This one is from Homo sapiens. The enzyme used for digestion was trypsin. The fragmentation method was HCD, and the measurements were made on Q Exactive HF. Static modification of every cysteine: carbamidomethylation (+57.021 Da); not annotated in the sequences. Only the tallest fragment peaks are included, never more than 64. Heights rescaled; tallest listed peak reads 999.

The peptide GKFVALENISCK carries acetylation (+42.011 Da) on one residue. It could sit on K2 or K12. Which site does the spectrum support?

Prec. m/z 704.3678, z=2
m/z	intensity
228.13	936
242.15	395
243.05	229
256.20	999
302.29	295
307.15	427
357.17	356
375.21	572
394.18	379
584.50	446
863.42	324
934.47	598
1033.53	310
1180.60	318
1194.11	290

The residue carrying it is K2: GK(ac)FVALENISCK. Localization to K2 is in line with b2 at 228.13, b3 at 375.21 and y8 at 934.47; localization to K12 is not.

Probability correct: 0.95
Interpreted peaks: 228.13: b2; 307.15: y2; 357.17: internal LEN; 375.21: b3; 394.18: y3; 863.42: y7; 934.47: y8; 1033.53: y9; 1180.60: y10